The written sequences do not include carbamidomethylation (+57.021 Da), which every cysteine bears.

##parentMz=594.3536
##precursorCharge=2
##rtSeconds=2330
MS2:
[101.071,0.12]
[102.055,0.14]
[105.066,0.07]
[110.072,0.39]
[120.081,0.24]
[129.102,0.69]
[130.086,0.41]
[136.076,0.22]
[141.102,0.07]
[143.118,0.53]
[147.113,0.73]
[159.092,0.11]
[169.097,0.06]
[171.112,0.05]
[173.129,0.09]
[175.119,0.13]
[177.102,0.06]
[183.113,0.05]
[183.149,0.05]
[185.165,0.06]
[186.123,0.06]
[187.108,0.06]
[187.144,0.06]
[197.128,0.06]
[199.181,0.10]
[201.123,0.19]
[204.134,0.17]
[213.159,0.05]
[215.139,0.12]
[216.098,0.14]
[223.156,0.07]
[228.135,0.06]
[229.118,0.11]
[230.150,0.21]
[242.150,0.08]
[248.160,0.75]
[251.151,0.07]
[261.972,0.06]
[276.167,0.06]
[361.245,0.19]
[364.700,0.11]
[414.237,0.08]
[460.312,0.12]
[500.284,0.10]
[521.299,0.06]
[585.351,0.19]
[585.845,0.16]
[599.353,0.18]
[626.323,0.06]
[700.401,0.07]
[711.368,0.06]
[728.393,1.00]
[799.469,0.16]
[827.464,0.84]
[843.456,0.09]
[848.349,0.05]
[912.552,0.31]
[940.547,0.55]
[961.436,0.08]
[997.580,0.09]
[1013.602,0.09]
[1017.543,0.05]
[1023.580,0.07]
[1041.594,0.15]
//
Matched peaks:
| m/z | ion |
|---|---|
| 147.11 | y1 |
| 248.16 | y2 |
| 361.25 | y3 |
| 460.31 | y4 |
| 500.28 | b4 |
| 599.35 | b5 |
| 728.39 | b6 |
| 364.70 | b6^2 |
| 827.46 | b7 |
| 414.24 | b7^2 |
| 940.55 | b8 |
| 1041.59 | b9 |
| 521.30 | b9^2 |
| 129.10 | y1-H2O |
| 130.09 | y1-NH3 |
| 230.15 | y2-H2O |
| 711.37 | b6-NH3 |
| 1023.58 | b9-H2O |
| 700.40 | a6 |
| 799.47 | a7 |
| 912.55 | a8 |
| 1013.60 | a9 |
| 585.35 | precursor-H2O^2 |
| 585.85 | precursor-NH3^2 |
| 185.17 | int LV-CO |
| 187.14 | int TL-CO |
| 197.13 | int TL-H2O |
| 201.12 | int VE-CO |
| 213.16 | int LV |
| 215.14 | int TL |
| 229.12 | int VE |
| 102.06 | imm E |
Candidate: RETLVEVLTK
Confidence: 0.99
PTMs: none
Mass error: +0.4 ppm
Bond coverage: 6 of 9
Measured neutral mass: 1186.693 Da

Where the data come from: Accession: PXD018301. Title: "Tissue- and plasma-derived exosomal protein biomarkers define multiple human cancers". Organisms in this study: Homo sapiens and Mus musculus. Conditions of this sample: strain: 4T1 (breast cancer cell line); material: exosomes from cell culture supernatant; extract: sequential ultracentrifugation, tryptic digest. Proteolysis was carried out with trypsin. Dissociation method: HCD.